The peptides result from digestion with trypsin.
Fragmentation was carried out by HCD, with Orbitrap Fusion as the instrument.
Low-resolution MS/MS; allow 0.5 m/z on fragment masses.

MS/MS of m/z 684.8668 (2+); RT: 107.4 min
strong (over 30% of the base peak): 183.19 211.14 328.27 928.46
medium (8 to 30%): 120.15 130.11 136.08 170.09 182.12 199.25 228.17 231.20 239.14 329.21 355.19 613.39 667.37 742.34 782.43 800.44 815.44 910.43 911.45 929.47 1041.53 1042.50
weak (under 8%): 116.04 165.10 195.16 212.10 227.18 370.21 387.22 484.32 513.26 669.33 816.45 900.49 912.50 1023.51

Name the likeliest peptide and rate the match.
LLQEEEEGLPLV
How sure: 0.99

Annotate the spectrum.
- a2, 199.25
- b2, 227.18
- y2, 231.20
- y3, 328.27
- b3, 355.19
- b4, 484.32
- b5, 613.39
- b6, 742.34
- a8, 900.49
- b8-H2O, 910.43
- b8, 928.46
- b8 M+1, 929.47
- b9-H2O, 1023.51
- b9, 1041.53
- b9 M+1, 1042.50

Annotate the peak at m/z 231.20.
mz=231.20; ion=y2; description=the last 2 residues (LV), charge 1+